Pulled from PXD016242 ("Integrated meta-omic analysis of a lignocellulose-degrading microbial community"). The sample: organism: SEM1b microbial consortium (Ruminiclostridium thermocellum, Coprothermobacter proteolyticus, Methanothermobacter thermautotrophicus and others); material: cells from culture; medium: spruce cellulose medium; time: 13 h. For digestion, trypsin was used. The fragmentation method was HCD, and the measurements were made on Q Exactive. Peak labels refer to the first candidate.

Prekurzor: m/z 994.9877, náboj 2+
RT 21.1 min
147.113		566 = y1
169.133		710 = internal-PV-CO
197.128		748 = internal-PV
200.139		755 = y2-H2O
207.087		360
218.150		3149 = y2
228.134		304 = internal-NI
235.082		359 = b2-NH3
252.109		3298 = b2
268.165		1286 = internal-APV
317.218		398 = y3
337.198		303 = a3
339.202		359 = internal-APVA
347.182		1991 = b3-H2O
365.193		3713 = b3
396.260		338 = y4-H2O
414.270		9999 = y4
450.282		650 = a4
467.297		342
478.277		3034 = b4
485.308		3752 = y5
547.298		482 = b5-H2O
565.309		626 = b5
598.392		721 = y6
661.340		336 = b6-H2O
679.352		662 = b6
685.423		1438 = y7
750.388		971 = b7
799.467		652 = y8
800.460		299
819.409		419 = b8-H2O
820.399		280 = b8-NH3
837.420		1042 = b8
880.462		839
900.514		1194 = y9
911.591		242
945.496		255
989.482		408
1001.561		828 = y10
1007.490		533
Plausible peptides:
#1 HNIISNASC[Trioxidation]TTNSLAPVAK [high, 90%]
PTMs: trioxidation on C9; Chemical formula: C81H137N25O31S; Monoisotopic mass: 1987.9633 Da; Share of listed intensity explained: 93%; Backbone bonds with an ion: 17 of 18; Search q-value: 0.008; Protein: Glyceraldehyde-3-phosphate dehydrogenase (gap, B5Y8H9); Protein positions: 145-163; Stretches of unproven order: H1-N2